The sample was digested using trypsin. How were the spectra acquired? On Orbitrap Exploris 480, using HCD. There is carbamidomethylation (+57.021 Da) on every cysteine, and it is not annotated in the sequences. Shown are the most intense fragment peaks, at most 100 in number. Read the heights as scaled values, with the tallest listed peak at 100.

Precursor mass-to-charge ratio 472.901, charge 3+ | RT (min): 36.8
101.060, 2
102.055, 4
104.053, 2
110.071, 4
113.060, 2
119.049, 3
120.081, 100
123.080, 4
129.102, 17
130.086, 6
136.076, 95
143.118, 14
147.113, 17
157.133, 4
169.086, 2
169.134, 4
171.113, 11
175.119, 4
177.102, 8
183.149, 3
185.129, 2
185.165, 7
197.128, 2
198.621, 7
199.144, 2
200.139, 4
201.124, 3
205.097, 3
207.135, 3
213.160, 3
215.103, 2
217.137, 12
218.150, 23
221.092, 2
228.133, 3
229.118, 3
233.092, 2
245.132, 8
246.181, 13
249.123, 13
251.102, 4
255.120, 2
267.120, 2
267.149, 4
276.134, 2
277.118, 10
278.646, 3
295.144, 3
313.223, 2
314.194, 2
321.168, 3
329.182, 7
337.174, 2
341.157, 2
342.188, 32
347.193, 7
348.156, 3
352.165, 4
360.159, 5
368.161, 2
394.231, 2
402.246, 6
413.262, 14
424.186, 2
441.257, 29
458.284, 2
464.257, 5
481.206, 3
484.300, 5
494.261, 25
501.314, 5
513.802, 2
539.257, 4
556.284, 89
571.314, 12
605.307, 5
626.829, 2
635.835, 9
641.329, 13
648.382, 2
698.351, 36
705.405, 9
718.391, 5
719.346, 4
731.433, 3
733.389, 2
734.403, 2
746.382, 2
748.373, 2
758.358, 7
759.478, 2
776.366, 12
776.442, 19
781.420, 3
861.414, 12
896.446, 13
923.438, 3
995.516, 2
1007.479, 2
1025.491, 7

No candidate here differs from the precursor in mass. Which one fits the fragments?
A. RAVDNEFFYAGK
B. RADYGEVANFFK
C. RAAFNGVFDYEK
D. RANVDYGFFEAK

(D)

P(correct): 0.99
Matched peaks:
- imm(E), 102.055
- imm(F), 120.081
- y1-H2O, 129.102
- y1-NH3, 130.086
- imm(Y), 136.076
- y1, 147.113
- internal-GF-CO, 177.102
- y2-H2O, 200.139
- y2-NH3, 201.124
- internal-GF, 205.097
- internal-VD, 215.103
- y2, 218.150
- internal-YG, 221.092
- internal-FE-CO, 249.123
- internal-FF-CO, 267.149
- internal-FE, 277.118
- b5^2, 278.646
- internal-FF, 295.144
- a3, 314.194
- y5^2, 321.168
- y3-H2O, 329.182
- b3, 342.188
- y3, 347.193
- internal-FEA, 348.156
- internal-GFF, 352.165
- internal-YGF, 368.161
- a4, 413.262
- internal-FFE, 424.186
- b4, 441.257
- internal-GFFE, 481.206
- y4, 494.261
- b5-NH3, 539.257
- b5, 556.284
- y5, 641.329
- y6, 698.351
- b6, 719.346
- a7, 748.373
- b7-H2O, 758.358
- b7, 776.366
- y7, 861.414
- b8, 923.438